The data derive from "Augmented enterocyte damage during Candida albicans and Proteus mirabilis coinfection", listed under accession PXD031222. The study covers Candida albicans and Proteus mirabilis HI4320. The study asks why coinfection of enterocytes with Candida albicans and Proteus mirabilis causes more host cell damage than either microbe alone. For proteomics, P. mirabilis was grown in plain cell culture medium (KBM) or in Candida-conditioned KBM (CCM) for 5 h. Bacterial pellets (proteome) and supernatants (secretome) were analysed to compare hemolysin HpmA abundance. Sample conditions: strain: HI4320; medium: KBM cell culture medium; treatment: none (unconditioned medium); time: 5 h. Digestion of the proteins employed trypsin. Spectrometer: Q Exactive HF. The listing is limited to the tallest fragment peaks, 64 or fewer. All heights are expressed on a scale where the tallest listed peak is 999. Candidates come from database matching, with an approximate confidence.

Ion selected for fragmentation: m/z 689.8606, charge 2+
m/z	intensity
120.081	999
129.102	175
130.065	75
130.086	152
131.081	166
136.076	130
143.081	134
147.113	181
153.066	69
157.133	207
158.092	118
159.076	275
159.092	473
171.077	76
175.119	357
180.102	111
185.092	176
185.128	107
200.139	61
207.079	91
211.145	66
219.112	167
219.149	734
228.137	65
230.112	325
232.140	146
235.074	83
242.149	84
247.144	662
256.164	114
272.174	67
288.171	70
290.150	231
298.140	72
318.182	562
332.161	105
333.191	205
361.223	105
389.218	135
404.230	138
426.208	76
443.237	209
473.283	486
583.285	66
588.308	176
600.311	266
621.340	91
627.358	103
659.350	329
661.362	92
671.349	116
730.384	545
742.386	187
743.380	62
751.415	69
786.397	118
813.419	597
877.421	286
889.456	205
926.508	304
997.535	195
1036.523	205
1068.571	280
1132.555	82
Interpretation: VFAAIM(+15.99)AADQLGR (confidence 0.99)
Modifications: oxidation on M6
Molecular formula: C60H99N17O18S
Calculated mass: 1377.7075 Da
Intensity explained: 57%
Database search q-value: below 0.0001
From protein: Glycerol dehydrogenase (gldA, B4EWZ4)
Protein positions: 351-363
Measured neutral mass: 1377.707 Da
Residues whose order the peaks leave open: V1-F2, Q10-L11
Matched peaks: 120.081 -> imm. F; 219.149 -> a2; 247.144 -> b2; 813.419 -> y8-64; 318.182 -> b3; 730.384 -> y7; 473.283 -> y4; 175.119 -> y1; 659.350 -> y6; 926.508 -> y9-64; 877.421 -> y8; 290.150 -> internal FAA; 157.133 -> internal AI-28; 588.308 -> y5; 219.112 -> internal FA; 232.140 -> y2; 389.218 -> b4; 143.081 -> internal AA; 158.092 -> y1-17; 256.164 -> internal AAI; 185.128 -> internal AI; 332.161 -> internal AIM(+15.99); 361.223 -> a4; 242.149 -> internal QL